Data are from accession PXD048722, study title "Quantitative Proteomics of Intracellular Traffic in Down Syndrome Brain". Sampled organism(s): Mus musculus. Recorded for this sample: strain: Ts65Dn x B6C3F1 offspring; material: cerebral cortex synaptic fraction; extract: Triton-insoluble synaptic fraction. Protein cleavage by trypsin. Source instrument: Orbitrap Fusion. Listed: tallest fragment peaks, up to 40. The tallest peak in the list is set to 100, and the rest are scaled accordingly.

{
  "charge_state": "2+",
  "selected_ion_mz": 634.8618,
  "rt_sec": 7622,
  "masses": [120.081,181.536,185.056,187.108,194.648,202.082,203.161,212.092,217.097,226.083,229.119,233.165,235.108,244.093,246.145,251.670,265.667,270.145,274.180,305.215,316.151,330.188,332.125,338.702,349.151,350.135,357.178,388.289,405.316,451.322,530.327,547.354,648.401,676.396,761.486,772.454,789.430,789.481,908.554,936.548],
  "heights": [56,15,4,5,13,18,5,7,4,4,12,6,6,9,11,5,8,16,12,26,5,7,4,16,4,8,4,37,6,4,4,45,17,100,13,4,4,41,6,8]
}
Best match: K[TMTpro]NELFSNL (likely, 70%) / [TMTpro]-KNELFSNL (long shot, 5%) / anything else (long shot, 25%)
Observed mass: 1267.709 Da
Fragment matches for the leading candidate:
120.081 → Imm-F
202.082 → internal SN
217.097 → internal FS-H2O
226.083 → internal NE-H2O
229.119 → y2-NH3
235.108 → internal FS
244.093 → internal NE
246.145 → y2
305.215 → intact tag
316.151 → y3-NH3
349.151 → internal FSN
357.178 → internal NEL
405.316 → a1
530.327 → b2-NH3
547.354 → b2
648.401 → a3
676.396 → b3
761.486 → a4
772.454 → b4-NH3
789.481 → b4
908.554 → a5
936.548 → b5